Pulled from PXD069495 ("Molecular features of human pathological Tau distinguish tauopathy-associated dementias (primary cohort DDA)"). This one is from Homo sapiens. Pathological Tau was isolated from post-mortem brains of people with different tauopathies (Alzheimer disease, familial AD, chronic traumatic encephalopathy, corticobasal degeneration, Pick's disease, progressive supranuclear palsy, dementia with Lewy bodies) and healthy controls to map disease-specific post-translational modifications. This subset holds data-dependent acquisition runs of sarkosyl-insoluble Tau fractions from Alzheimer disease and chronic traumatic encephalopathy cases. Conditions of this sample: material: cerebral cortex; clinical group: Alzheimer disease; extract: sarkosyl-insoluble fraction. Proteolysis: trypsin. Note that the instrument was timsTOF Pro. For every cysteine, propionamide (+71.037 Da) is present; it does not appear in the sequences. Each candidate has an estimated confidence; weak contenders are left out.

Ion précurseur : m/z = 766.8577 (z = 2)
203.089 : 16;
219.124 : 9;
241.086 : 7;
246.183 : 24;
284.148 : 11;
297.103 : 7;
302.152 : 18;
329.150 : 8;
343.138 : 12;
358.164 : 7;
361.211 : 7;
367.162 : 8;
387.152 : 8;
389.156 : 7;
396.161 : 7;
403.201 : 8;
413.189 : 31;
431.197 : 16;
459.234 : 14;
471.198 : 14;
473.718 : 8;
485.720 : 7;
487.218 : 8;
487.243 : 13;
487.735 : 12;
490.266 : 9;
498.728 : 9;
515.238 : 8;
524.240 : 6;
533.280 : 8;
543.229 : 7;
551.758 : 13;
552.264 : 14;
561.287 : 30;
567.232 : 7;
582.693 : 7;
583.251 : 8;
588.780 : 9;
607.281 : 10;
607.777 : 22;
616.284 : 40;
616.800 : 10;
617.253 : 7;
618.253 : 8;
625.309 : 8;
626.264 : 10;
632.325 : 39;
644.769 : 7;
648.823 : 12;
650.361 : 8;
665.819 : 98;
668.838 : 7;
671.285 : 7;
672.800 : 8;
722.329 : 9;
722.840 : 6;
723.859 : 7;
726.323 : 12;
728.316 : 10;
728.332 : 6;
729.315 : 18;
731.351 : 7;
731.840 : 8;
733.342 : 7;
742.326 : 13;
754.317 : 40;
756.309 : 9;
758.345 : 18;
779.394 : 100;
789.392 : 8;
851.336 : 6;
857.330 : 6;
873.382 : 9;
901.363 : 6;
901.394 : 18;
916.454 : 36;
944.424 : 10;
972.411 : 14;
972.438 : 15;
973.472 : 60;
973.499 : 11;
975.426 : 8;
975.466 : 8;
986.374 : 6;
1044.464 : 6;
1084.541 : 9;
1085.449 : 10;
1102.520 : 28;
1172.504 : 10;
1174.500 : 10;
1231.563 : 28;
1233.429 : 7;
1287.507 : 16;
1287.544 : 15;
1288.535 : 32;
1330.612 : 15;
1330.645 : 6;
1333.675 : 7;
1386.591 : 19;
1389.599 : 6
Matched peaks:
246.183  y2
361.211  y3
561.287  y5
632.325  y6
779.394  y7
916.454  y8
973.472  y9
487.243  y9++
1102.520  y10
551.758  y10++
1231.563  y11
616.284  y11++
1330.612  y12
665.819  y12++
731.351  y13++
203.089  b2
302.152  b3
431.197  b4
617.253  b6
754.317  b7
901.394  b8
972.438  b9
1172.504  b11
1287.544  b12
1386.591  b13
607.281  y11-H2O++
607.777  y11-NH3++
722.329  y13-H2O++
284.148  b3-H2O
413.189  b4-H2O
403.201  a4
726.323  a7
758.345  precursor-NH3++
358.164  VEE internal
387.152  AAED internal
471.198  EGHF internal
552.264  y10++ iso1
Candidate: AMVEEGHFAAEDVK
Confidence in the match: 0.99
Lower-ranked matches: nothing close
Modified residues: none
Precursor error: +2.1 ppm
Cleavages seen: 12 of 13
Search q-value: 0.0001
From protein: Spectrin alpha chain, non-erythrocytic 1 (SPTAN1, Q13813)
Residues: 849-862
Specificity: one end was not made by the enzyme
Residues the ladder does not order: A10-E11